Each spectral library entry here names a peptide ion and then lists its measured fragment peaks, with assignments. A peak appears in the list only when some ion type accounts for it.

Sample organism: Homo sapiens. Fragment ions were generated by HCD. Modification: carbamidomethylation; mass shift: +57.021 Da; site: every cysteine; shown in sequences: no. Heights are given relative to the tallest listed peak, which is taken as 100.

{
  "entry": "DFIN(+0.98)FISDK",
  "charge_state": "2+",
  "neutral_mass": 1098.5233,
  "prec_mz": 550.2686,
  "mz_array": [86.10, 88.04, 120.08, 129.10, 130.09, 147.11, 235.11, 262.14, 263.10, 348.19, 349.17, 376.19, 462.26, 609.32, 706.34, 707.33, 724.35, 819.42, 837.43],
  "intensity_array": [67, 5, 19, 5, 2, 8, 100, 5, 42, 2, 26, 7, 11, 14, 1, 2, 46, 2, 27],
  "annotation": ["Imm-L/I", "a1", "Imm-F", "y1-18", "y1-17", "y1", "a2", "y2", "b2", "a3", "y3", "b3", "y4", "y5", "y6-18", "y6-17", "y6", "y7-18", "y7"]
}
Match probability: 99%